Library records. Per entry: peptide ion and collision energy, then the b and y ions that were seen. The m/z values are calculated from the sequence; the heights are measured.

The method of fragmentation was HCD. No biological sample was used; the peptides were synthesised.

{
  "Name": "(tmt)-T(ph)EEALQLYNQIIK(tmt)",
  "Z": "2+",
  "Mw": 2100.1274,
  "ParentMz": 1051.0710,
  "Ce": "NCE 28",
  "msms": [[376.276, 100, "y1"], [489.360, 54, "y2"], [1007.609, 52, "y6"], [411.184, 43, "b1"], [981.449, 39, "b6"], [669.269, 38, "b3"], [853.391, 36, "b5"], [1120.693, 35, "y7"], [1248.751, 33, "y8"], [844.545, 31, "y5"], [740.307, 29, "b4"], [1094.533, 24, "b7"], [1432.873, 22, "y10"], [602.444, 21, "y3"], [1361.835, 20, "y9"], [1690.958, 18, "y12"], [540.227, 17, "b2"], [730.502, 16, "y4"], [1725.866, 15, "b12"], [1257.597, 14, "b8"], [1561.915, 10, "y11"], [1612.782, 10, "b11"], [1371.640, 5, "b9"], [1499.698, 4, "b10"]]
}

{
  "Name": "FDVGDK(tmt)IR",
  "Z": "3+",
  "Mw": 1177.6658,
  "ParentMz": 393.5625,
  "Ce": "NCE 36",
  "msms": [[458.793, 100, "y6²⁺"], [175.119, 72, "y1"], [516.306, 66, "y7²⁺"], [323.234, 56, "y3²⁺"], [409.258, 48, "y5²⁺"], [263.103, 17, "b2"], [288.203, 9, "y2"], [380.748, 7, "y4²⁺"], [817.509, 5, "y5"]]
}

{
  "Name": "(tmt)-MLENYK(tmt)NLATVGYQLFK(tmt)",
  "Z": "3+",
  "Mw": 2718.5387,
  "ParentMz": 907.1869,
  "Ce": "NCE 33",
  "msms": [[818.960, 100, "b10²⁺"], [768.436, 98, "b9²⁺"], [732.918, 73, "b8²⁺"], [984.572, 71, "y6"], [376.276, 58, "y1"], [897.005, 58, "b12²⁺"], [868.495, 57, "b11²⁺"], [523.344, 55, "y2"], [676.376, 40, "b7²⁺"], [636.428, 39, "y3"], [1042.566, 33, "b14²⁺"], [361.211, 31, "b1"], [764.487, 28, "y4"], [619.354, 26, "b6²⁺"], [927.550, 23, "y5"], [1184.688, 22, "y8"], [978.537, 21, "b13²⁺"], [1083.640, 19, "y7"], [1180.175, 18, "y16²⁺"], [474.295, 16, "b2"], [1099.108, 16, "b15²⁺"], [1255.725, 16, "y9"], [603.337, 14, "b3"], [1059.112, 11, "y14²⁺"], [717.380, 9, "b4"], [880.444, 9, "b5"], [1123.633, 9, "y15²⁺"], [1172.642, 9, "b16²⁺"], [920.558, 8, "y12²⁺"], [1482.852, 5, "y11"]]
}